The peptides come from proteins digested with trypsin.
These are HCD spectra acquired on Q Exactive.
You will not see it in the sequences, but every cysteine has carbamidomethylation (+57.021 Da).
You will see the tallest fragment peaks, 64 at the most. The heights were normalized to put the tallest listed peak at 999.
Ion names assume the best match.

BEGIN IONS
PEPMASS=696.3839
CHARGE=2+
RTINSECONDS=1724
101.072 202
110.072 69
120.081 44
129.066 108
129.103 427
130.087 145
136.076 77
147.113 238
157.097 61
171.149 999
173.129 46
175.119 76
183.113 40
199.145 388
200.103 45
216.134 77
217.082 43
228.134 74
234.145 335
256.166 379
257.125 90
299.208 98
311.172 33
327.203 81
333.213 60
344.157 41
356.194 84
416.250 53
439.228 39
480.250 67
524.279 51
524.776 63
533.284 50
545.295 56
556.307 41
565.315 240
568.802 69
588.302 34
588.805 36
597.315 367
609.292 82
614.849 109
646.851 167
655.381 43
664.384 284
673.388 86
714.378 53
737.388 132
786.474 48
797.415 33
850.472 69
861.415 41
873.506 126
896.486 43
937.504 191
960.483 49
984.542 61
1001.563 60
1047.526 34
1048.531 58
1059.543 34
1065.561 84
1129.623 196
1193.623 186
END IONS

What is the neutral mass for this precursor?
1390.753 Da; that is (m/z − 1.00728) times 2.

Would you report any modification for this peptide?
Yes, as follows: oxidation on M10.

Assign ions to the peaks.
147.113 y1 +K, 234.145 y2 +S, 333.213 y3 +V, 480.250 y4 +M[Oxidation], 609.292 y5 +E, 737.388 y6 +K, 850.472 y7 +L, 937.504 y8 +S, 1065.561 y9 +Q, 533.284 y9 2+, 568.802 y10 2+ +A, 1193.623 y11 +G, 597.315 y11 2+, 646.851 y12 2+ +V, 199.145 b2 +VV, 256.166 b3 +G, 327.203 b4 +A, 655.381 b7 +QSL, 1059.543 b10 +KEM[Oxidation], 129.103 y1-H2O, 130.087 y1-NH3, 216.134 y2-H2O, 416.250 y4-CH4SO, 545.295 y5-CH4SO, 673.388 y6-CH4SO, 786.474 y7-CH4SO, 873.506 y8-CH4SO, 1001.563 y9-CH4SO, 1048.531 y9-NH3, 524.776 y9-NH3 2+, 1129.623 y11-CH4SO, 565.315 y11-CH4SO 2+, 588.805 y11-NH3 2+, 614.849 y12-CH4SO 2+, 524.279 b6-H2O, 171.149 a2, 299.208 a4, 664.384 precursor-CH4SO 2+, 129.066 int(GA), 157.097 int(VG), 200.103 int(AQ), 228.134 int(VGA), 257.125 int(GAQ), 344.157 int(GAQS), 356.194 int(VGAQ), 101.072 Q immonium

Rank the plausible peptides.
1. VVGAQSLKEM[Oxidation]VSK (high, 99%)

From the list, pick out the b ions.
b2, b3, b4, b7 and b10.

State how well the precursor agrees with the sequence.
Computed m/z 696.3818, giving +3.0 ppm error.

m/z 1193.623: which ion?
The annotation at m/z 1193.623 is y11, which stands for the last 11 residues (GAQSLKEMVSK), charge 1+.

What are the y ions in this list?
y1, y2, y3, y4, y5, y6, y7, y8, y9, y10, y11 and y12.